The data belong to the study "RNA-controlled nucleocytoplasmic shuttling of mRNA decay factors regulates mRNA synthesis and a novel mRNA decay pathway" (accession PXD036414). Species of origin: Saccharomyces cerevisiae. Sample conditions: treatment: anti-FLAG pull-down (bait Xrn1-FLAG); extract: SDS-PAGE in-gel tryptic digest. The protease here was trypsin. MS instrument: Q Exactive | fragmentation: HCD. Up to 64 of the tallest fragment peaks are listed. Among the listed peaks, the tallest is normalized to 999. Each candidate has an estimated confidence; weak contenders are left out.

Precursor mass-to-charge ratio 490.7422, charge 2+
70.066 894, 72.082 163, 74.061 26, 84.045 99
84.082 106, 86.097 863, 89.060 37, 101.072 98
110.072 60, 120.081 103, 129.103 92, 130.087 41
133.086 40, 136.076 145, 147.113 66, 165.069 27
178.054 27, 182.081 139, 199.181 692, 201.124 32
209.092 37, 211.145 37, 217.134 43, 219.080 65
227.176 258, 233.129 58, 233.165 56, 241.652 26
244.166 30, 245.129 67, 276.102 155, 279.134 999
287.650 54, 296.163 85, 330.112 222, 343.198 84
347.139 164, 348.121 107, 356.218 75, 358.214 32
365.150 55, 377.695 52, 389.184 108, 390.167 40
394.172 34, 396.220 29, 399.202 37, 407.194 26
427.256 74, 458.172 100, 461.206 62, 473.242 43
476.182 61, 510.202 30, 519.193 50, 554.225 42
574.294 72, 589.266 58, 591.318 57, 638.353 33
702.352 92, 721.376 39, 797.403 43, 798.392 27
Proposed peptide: LIEAM[Oxidation]QPY (firm)
Molecular formula: C44H69N9O14S
Monoisotopic mass: 979.4685 Da
Precursor error: +1.4 ppm
Bond coverage: 6 of 7
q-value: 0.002
Protein: 5'-3' exoribonuclease 1 (XRN1, P22147)
Protein positions: 652-659
Taxon: Saccharomyces cerevisiae
Specificity: one end was not made by the enzyme
Ions assigned:
- y(2), 279.13
- imm(P), 70.07
- imm(L/I), 86.10
- a(2), 199.18
- b(2), 227.18
- EAM[Oxidation]-18 internal, 330.11
- AM[Oxidation]Q internal, 347.14
- M[Oxidation]Q internal, 276.10
- imm(Y), 136.08
- y(1), 182.08
- y(3)-18, 389.18
- EAM[Oxidation] internal, 348.12
- imm(E-18), 84.05
- imm(Q), 101.07
- b(6), 702.35
- b(3), 356.22
- b(4), 427.26
- b(5), 574.29
- AM[Oxidation] internal, 219.08
- IEAM[Oxidation] internal, 461.21
- EAM[Oxidation]Q internal, 476.18
- y(4), 554.23
- y(3)-17, 390.17
- b(6)-64, 638.35
- y(3), 407.19